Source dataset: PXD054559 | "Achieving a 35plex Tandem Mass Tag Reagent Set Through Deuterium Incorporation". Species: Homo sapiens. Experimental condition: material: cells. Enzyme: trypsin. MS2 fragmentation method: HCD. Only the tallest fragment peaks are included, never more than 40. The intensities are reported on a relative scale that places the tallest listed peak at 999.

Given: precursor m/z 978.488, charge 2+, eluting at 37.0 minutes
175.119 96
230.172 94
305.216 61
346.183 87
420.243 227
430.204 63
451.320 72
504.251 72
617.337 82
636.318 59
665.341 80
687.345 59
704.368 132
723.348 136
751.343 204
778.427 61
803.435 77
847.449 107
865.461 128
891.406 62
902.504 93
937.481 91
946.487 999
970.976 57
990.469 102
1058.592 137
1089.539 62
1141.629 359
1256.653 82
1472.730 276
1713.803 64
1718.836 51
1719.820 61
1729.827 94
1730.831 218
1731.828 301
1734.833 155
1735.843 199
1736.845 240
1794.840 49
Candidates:
#1 [TMTpro]-DSEDM[Oxidation]GVVVSLGTGNR, probability 0.99
PTMs: a TMTpro tag on the N-terminus and oxidation on M5
Calculated mass: 1954.9591 Da
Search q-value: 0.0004
Protein's organism: Homo sapiens
Measured neutral mass: 1954.961 Da
Order taken from the database: S2-E3, G6-V7, G12-T13, G14-N15
Fragment assignments:
175.119 96 y1+
230.172 94 ?
305.216 61 intact tag
346.183 87 y3+
420.243 227 b1+
430.204 63 y4-NH3+
451.320 72 ?
504.251 72 y5+
617.337 82 y6+
636.318 59 b3+
665.341 80 ?
687.345 59 y7-NH3+
704.368 132 y7+
723.348 136 a4+
751.343 204 b4+
778.427 61 ?
803.435 77 y8+
847.449 107 ?
865.461 128 ?
891.406 62 b6-CH4SO+
902.504 93 y9+
937.481 91 ?
946.487 999 precursor-CH4SO++
970.976 57 ?
990.469 102 b7-CH4SO+
1058.592 137 y11+
1089.539 62 b8-CH4SO+
1141.629 359 y12-CH4SO+
1256.653 82 y13-CH4SO+
1472.730 276 y15-CH4SO+
1713.803 64 ?
1718.836 51 ?
1719.820 61 ?
1729.827 94 ?
1730.831 218 ?
1731.828 301 ?
1734.833 155 ?
1735.843 199 ?
1736.845 240 ?
1794.840 49 ?